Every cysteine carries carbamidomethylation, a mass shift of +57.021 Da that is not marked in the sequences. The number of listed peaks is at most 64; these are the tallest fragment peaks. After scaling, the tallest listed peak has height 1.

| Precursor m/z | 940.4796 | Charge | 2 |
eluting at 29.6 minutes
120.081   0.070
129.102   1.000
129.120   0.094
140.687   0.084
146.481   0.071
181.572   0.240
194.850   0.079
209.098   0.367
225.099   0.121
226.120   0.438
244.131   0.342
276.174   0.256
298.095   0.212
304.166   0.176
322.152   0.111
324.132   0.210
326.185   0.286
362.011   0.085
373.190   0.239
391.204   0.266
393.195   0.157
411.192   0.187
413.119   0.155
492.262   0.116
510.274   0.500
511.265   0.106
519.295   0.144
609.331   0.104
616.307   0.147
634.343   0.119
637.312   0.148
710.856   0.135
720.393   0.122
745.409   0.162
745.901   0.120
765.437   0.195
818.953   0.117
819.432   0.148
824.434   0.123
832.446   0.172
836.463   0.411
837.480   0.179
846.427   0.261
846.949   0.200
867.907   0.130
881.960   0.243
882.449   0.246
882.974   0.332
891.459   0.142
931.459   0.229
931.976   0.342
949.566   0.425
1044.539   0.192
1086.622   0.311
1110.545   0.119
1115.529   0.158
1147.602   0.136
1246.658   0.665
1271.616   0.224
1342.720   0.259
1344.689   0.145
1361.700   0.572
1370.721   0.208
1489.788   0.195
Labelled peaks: 120.081 imm. F | 225.099 SH internal | 226.120 b2-H2O | 244.131 b2 | 276.174 KF internal | 322.152 PSH internal | 326.185 y3 | 373.190 b3-H2O | 391.204 b3 | 492.262 y5-H2O | 510.274 y5 | 519.295 b4 | 609.331 y6 | 616.307 b5-H2O | 765.437 y7 | 819.432 y8-NH3 | 836.463 y8 | 846.427 b14 2+ | 881.960 b15 2+ | 882.974 y15 2+ | 931.976 precursor-NH3 2+ | 949.566 y9 | 1086.622 y10 | 1115.529 b9 | 1246.658 y11 | 1271.616 b10 | 1342.720 a11 | 1361.700 y12 | 1370.721 b11 | 1489.788 y13
Sequence: DKFKDCHLARVPSHAV (confidence 99%)
PTMs: only the fixed ones | Calculated mass: 1878.9523 Da | Error: -4.1 ppm | Protein's organism: Homo sapiens | Measured neutral mass: 1878.945 Da

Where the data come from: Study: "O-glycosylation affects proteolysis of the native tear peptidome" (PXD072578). Organism of origin: Homo sapiens. Conditions of this sample: material: tear fluid; extract: endogenous peptides (10 kDa filtrate). Enzyme: none (no digestion step). The fragmentation method was HCD, and the measurements were made on Orbitrap Eclipse.